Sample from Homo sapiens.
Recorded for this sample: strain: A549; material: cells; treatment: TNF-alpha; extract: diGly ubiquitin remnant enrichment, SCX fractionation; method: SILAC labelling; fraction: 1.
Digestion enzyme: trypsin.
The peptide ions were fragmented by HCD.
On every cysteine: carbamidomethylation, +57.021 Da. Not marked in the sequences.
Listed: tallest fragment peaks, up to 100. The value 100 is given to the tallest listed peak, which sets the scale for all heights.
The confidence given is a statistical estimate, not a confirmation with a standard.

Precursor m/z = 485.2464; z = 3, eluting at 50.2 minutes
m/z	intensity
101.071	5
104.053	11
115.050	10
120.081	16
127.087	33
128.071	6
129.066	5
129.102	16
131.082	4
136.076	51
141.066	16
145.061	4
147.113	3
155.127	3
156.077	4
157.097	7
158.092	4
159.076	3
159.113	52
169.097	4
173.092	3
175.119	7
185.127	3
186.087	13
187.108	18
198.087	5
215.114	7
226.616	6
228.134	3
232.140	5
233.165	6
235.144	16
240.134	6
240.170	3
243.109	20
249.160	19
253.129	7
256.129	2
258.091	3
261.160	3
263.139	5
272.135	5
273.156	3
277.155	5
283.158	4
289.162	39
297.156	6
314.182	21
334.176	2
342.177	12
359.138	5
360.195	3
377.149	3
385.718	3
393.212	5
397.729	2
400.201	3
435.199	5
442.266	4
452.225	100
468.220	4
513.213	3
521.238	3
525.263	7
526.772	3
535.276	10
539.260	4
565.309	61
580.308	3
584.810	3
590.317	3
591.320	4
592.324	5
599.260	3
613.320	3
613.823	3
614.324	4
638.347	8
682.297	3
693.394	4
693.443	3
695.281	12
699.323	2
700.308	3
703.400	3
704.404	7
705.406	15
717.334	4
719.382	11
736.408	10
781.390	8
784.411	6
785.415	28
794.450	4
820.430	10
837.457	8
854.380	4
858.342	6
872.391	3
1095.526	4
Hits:
- GGAGVGSMTK[Carbamyl]IYGGR, secure, 99%
Modified residues: carbamylation on K10 | Formula: C60H100N20O20S | Calculated monoisotopic mass: 1452.7143 Da | Error: +2.1 ppm | Matched intensity: 55% | Backbone bonds with an ion: 11 of 14 | Source protein: Small ribosomal subunit protein eS19 (RPS19, P39019) | Species: Homo sapiens | Residues whose order the peaks leave open: G6-M8
What each peak is: y1 at 175.119, y2 at 232.140, y3 at 289.162, y4 at 452.225, y4++ at 226.616, y5 at 565.309, y5++ at 283.158, y6 at 736.408, y7 at 837.457, b2 at 115.050, b3 at 186.087, b4 at 243.109, b5 at 342.177, y2-NH3 at 215.114, y3-NH3 at 272.135, y4-NH3 at 435.199, y6-NH3 at 719.382, y6-NH3++ at 360.195, y7-NH3 at 820.430, y10-NH3 at 1095.526, b7-H2O at 468.220, b8-H2O at 599.260, b9-H2O at 700.308, b10-NH3 at 872.391, a3 at 158.092, a5 at 314.182, internal GA-CO at 101.071, internal GA at 129.066, internal GV-CO at 129.102, internal GS at 145.061, internal GV at 157.097, internal AGV at 228.134, internal IY-CO at 249.160, internal TK[Carbamyl] at 273.156, internal IY at 277.155, internal IYG at 334.176, internal GSMT at 377.149, imm M at 104.053, imm Y at 136.076